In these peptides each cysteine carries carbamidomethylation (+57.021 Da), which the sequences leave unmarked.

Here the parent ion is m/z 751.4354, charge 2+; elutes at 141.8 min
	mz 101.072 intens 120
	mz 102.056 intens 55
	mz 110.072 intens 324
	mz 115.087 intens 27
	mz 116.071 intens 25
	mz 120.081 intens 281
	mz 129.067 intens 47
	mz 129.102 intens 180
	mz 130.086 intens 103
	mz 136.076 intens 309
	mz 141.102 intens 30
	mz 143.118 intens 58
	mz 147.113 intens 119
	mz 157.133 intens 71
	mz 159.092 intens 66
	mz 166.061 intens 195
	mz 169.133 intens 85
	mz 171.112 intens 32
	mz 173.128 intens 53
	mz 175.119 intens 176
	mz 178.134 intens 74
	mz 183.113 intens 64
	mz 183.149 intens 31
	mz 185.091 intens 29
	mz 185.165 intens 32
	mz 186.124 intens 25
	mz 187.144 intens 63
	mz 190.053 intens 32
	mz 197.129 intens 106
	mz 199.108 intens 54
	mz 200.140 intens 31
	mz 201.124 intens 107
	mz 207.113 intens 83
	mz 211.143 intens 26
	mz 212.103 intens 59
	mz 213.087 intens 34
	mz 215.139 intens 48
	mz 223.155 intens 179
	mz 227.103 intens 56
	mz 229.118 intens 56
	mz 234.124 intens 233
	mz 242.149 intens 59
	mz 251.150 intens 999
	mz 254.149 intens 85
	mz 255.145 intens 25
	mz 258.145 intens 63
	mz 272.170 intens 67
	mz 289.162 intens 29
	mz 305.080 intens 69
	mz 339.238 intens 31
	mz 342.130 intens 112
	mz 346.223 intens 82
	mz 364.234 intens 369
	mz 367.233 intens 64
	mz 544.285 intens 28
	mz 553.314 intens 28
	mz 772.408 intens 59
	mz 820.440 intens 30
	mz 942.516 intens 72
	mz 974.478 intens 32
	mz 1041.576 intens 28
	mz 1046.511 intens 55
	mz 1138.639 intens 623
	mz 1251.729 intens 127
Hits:
- LHLPVGLWINSPR: 99%
Mods: none
Error: -0.2 ppm
Intensity explained: 54%
Protein's organism: Homo sapiens
Measured neutral mass: 1500.856 Da
Labelled peaks: 175.119 [y1]; 272.170 [y2]; 772.408 [y6]; 942.516 [y8]; 1041.576 [y9]; 1138.639 [y10]; 1251.729 [y11]; 251.150 [b2]; 364.234 [b3]; 255.145 [y2-17]; 346.223 [b3-18]; 223.155 [a2]; 143.118 [int GL-28]; 169.133 [int PV-28]; 171.112 [int GL]; 183.149 [int LP-28]; 185.091 [int SP]; 197.129 [int PV]; 211.143 [int LP]; 254.149 [int PVG]; 367.233 [int LPVG]; 553.314 [int PVGLW]; 110.072 [immonium H]; 159.092 [immonium W]

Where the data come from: Taxonomy: Homo sapiens. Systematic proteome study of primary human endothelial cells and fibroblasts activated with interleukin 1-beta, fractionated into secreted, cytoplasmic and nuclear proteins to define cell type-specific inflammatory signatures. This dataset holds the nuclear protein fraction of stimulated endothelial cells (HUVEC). Recorded for this sample: strain: HUVEC (primary human umbilical vein endothelial cells); material: endothelial cells; treatment: interleukin 1-beta; extract: nuclear protein fraction; method: label-free DDA, Q Exactive. enzyme=trypsin. Acquired with HCD fragmentation.